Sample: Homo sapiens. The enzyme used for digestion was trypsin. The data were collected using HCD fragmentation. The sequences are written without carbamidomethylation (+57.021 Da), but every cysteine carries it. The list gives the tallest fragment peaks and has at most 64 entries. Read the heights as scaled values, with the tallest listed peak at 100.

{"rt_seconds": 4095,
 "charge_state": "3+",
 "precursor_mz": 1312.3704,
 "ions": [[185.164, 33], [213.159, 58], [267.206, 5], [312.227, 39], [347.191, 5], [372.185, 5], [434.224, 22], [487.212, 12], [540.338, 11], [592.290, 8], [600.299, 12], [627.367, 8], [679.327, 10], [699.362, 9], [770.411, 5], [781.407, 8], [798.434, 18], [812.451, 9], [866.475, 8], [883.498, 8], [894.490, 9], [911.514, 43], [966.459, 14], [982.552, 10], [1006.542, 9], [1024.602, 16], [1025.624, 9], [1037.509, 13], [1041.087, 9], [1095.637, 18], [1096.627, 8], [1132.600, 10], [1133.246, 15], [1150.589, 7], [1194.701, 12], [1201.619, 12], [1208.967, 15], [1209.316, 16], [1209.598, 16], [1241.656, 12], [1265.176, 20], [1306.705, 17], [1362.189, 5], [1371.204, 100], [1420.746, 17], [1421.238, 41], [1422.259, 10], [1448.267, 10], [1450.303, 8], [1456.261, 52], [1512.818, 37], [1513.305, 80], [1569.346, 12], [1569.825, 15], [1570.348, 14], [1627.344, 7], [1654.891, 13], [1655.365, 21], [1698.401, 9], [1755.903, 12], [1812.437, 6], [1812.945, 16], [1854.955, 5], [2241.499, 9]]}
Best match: VLVLDSGNLIAVPDKNYIRPEIFFALASSLSSASAEK (0.99)
Chemical formula: C179H288N44O55
Mass error: -5.0 ppm
Intensity explained: 67%
Cleavages seen: 19 of 36
Protein match: Interleukin-37 (IL37, Q9NZH6)
Protein's organism: Homo sapiens
Neutral mass: 3934.089 Da
Residues whose order the peaks leave open: V1-L2, G7-N8, P13-D14, K15-R19, P20-A25, S28-L30, S32-A33, A35-K37
Labelled peaks:
- a2+, 185.164
- b2+, 213.159
- b3+, 312.227
- y3+, 347.191
- int. SGNL, 372.185
- y4+, 434.224
- b5+, 540.338
- y6+, 592.290
- b6+, 627.367
- y7+, 679.327
- b8-NH3+, 781.407
- b8+, 798.434
- b9-NH3+, 894.490
- b9+, 911.514
- y10+, 966.459
- b10+, 1024.602
- y11+, 1037.509
- b19++, 1041.087
- b11+, 1095.637
- y12+, 1150.589
- b12+, 1194.701
- y35+++, 1241.656
- y23++, 1265.176
- p-NH3+++, 1306.705
- y25-H2O++, 1362.189
- y25++, 1371.204
- y26++, 1420.746
- y26++ 13C, 1421.238
- y27++, 1456.261
- y28++, 1512.818
- y29++, 1569.346
- y31++, 1654.891
- y32++, 1698.401
- y33++, 1755.903
- y34++, 1812.437
- y34++ 13C, 1812.945
- y18+, 1854.955